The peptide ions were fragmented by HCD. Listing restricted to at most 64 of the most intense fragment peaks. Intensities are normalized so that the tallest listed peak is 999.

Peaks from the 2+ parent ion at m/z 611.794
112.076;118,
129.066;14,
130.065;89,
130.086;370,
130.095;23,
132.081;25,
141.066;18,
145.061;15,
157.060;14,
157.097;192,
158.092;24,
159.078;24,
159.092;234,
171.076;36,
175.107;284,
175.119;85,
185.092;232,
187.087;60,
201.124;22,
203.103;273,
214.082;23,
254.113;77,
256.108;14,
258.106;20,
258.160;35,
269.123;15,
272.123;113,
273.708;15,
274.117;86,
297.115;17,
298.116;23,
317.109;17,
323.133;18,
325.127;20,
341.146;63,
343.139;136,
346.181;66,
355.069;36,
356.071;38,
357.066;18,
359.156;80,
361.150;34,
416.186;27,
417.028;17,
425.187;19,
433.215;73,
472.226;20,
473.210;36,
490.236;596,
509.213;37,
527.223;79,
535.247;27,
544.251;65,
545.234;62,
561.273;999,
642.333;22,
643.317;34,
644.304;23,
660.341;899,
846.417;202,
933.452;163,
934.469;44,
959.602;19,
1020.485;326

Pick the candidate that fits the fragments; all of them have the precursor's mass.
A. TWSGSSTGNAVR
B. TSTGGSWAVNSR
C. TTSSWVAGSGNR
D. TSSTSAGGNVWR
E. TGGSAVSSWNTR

C; TTSSWVAGSGNR. A count of matched b and y ions gives 2 for A, 3 for B, 10 for C, 3 for D and 3 for E.

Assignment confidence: 99%
Labelled peaks:
- 129.07: internal AG
- 145.06: internal GS
- 158.09: y1-NH3+
- 159.09: Imm-W
- 175.11: a2+
- 175.12: y1+
- 185.09: b2-H2O+
- 203.10: b2+
- 256.11: internal SW-H2O
- 272.12: b3-H2O+
- 274.12: internal SW
- 343.14: internal SSW-H2O
- 346.18: y3+
- 359.16: b4-H2O+
- 361.15: internal SSW
- 416.19: y4-NH3+
- 433.22: y4+
- 472.23: y5-H2O+
- 473.21: y5-NH3+
- 490.24: y5+
- 544.25: y6-NH3+
- 545.23: b5-H2O+
- 561.27: y6+
- 642.33: y7-H2O+
- 643.32: y7-NH3+
- 644.30: b6-H2O+
- 660.34: y7+
- 846.42: y8+
- 933.45: y9+
- 1020.49: y10+